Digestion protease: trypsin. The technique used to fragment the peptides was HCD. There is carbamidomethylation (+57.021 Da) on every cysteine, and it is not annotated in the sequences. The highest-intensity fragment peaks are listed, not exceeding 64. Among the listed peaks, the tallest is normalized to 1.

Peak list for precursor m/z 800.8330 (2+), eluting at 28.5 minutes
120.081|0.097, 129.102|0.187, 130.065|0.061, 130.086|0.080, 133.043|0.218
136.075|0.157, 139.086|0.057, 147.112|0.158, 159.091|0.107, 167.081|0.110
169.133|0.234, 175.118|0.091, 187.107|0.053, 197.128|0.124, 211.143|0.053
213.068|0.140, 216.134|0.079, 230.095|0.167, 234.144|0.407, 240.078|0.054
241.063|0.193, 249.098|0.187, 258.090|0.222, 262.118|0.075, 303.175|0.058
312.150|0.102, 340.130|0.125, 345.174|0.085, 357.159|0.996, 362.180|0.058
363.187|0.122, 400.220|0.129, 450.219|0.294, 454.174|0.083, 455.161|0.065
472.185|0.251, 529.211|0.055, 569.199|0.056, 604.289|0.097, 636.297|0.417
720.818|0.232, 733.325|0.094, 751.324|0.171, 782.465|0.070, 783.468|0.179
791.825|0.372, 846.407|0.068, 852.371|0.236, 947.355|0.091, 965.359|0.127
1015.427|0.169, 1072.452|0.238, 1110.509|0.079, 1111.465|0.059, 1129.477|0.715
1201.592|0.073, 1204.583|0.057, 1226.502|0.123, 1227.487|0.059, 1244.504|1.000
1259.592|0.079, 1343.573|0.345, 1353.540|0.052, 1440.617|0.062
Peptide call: CPVDGGYTDWSESK - confident
Molecular formula: C68H97N17O26S; Calculated mass: 1599.6511 Da; Mass error: +0.2 ppm; Intensity explained: 77%; Neutral mass: 1599.651 Da; Order taken from the database: none
Peak assignments: 1244.50 is y11, 357.16 is b3, 1129.48 is y10, 636.30 is y5, 234.14 is y2, 791.83 is precursor-H2O^2+, 1343.57 is y12, 450.22 is y4, 472.19 is b4, 1072.45 is y9, 852.37 is y7, 169.13 is PV-CO internal, 720.82 is y13^2+, 258.09 is b2, 133.04 is a1, 129.10 is y1-H2O, 751.32 is y6, 1015.43 is y8, 230.10 is a2, 147.11 is y1, 136.08 is immonium Y, 965.36 is b9, 197.13 is PV internal, 1226.50 is y11-H2O, 363.19 is y3, 159.09 is immonium W, 947.36 is b9-H2O, 345.17 is y3-H2O, 454.17 is b4-H2O, 130.09 is y1-NH3, 216.13 is y2-H2O, 1440.62 is y13, 1227.49 is y11-NH3, 1111.47 is y10-H2O, 529.21 is b5, 240.08 is b2-H2O